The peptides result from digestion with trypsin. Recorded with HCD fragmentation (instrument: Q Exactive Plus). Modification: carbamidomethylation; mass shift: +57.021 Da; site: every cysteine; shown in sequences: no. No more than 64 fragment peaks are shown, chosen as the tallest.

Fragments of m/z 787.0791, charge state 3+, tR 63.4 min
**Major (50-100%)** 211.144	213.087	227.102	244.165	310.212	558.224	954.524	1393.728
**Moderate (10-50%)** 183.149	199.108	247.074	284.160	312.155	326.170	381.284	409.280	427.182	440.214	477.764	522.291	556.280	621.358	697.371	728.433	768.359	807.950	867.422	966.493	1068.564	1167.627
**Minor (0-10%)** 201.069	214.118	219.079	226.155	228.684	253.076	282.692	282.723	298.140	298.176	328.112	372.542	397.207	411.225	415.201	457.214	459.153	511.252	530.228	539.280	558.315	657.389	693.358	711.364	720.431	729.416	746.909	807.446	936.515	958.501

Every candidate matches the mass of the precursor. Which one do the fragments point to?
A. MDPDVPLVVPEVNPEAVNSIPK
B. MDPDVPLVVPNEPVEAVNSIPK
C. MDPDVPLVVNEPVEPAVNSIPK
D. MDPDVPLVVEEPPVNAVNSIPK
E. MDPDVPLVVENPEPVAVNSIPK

A, peptide MDPDVPLVVPEVNPEAVNSIPK. Tally of matched b and y ions: 17 for A, 13 for B, 15 for C, 13 for D and 13 for E.

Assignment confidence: 99%
Interpreted peaks: 219.079 -> a2, 226.155 -> y2-H2O, 244.165 -> y2, 247.074 -> b2, 298.140 -> PEA internal, 298.176 -> SIP internal, 310.212 -> VPL internal, 312.155 -> PDV internal, 326.170 -> VPE internal, 328.112 -> DPD internal, 397.207 -> PEAV internal, 409.280 -> VPLV internal, 427.182 -> DPDV internal, 440.214 -> PEVN internal, 459.153 -> b4, 477.764 -> y9^2+, 511.252 -> PEAVN internal, 522.291 -> PDVPL internal, 530.228 -> a5, 558.224 -> b5, 558.315 -> y5, 621.358 -> PDVPLV internal, 657.389 -> y6, 697.371 -> y13^2+, 728.433 -> y7, 746.909 -> y14^2+, 768.359 -> b7, 867.422 -> b8, 936.515 -> y9-H2O, 954.524 -> y9, 966.493 -> b9, 1068.564 -> y10, 1167.627 -> y11, 1393.728 -> y13